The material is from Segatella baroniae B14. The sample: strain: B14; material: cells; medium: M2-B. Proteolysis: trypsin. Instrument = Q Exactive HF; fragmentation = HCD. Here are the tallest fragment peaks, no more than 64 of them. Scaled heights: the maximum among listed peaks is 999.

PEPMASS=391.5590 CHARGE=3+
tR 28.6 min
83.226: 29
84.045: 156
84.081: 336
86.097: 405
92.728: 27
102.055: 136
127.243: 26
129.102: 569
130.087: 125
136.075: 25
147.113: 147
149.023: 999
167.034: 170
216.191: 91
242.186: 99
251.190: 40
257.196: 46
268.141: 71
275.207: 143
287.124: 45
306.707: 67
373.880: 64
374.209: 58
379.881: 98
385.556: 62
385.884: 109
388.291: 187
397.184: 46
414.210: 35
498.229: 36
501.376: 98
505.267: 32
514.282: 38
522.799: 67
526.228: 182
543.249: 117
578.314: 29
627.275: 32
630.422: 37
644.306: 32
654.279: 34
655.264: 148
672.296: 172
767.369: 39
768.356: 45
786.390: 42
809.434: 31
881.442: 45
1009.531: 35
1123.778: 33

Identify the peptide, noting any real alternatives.
QREEELLKK
Confidence: near certain, 99%
Next best: none in contention

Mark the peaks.
147.113: y1; 275.207: y2; 388.291: y3; 501.376: y4; 251.190: y4²⁺; 630.422: y5; 522.799: y8²⁺; 414.210: b3; 543.249: b4; 672.296: b5; 129.102: y1-H2O; 130.087: y1-NH3; 257.196: y2-H2O; 306.707: y5-H2O²⁺; 268.141: b2-NH3; 397.184: b3-NH3; 526.228: b4-NH3; 654.279: b5-H2O; 655.264: b5-NH3; 767.369: b6-H2O; 768.356: b6-NH3; 881.442: b7-NH3; 1009.531: b8-NH3; 505.267: b8-NH3²⁺; 385.556: precursor-H2O³⁺; 385.884: precursor-NH3³⁺; 242.186: int. LK; 84.045: immonium E-H2O; 84.081: immonium K-NH3; 86.097: immonium L/I; 102.055: immonium E

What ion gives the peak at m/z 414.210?
The ion b3 accounts for m/z 414.210: the first 3 residues (QRE), charge 1+.